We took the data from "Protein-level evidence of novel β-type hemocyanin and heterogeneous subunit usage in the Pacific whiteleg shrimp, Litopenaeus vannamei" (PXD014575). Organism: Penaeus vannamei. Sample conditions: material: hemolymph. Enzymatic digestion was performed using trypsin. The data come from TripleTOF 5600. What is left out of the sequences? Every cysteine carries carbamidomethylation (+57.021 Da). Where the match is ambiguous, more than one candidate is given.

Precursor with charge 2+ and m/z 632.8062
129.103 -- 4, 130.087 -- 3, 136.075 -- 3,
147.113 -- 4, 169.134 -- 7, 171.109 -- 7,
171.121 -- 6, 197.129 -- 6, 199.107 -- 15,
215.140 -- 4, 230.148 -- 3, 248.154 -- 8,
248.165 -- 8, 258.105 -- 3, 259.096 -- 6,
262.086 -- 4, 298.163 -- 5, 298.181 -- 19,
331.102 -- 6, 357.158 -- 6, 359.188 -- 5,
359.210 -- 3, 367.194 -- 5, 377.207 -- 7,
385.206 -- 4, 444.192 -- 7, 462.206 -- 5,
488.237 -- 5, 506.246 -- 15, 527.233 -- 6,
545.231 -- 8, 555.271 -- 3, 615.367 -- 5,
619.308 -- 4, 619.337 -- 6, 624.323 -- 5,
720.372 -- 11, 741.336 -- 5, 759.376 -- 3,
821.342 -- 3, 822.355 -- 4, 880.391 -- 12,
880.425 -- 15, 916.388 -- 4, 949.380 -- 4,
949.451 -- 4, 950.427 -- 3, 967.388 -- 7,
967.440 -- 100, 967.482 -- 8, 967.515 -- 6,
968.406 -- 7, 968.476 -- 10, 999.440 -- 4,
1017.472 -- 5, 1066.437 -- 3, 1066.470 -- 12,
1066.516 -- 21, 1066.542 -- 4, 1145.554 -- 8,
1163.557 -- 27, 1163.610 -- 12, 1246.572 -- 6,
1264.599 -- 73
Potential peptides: {"TPVSCTIEETK": 0.99}
Modifications: only the fixed ones; Error: -3.0 ppm; Share of listed intensity explained: 57%; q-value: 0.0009; Residues the ladder does not order: none
Fragment ions: 129.10 is y1-H2O, 130.09 is y1-NH3, 147.11 is y1, 169.13 is int PV-CO, 197.13 is int PV, 199.11 is b2, 215.14 is int TI, 230.15 is y2-H2O, 248.17 is y2, 262.09 is int CT, 298.18 is b3, 359.19 is y3-H2O, 367.19 is b4-H2O, 377.21 is y3, 385.21 is b4, 444.19 is int PVSC, 462.21 is int SCTI, 488.24 is y4-H2O, 506.25 is y4, 527.23 is b5-H2O, 545.23 is b5, 619.34 is y5, 720.37 is y6, 759.38 is b7, 880.39 is y7, 950.43 is y8-NH3, 967.44 is y8, 999.44 is b9-H2O, 1017.47 is b9, 1066.52 is y9, 1145.55 is y10-H2O, 1163.56 is y10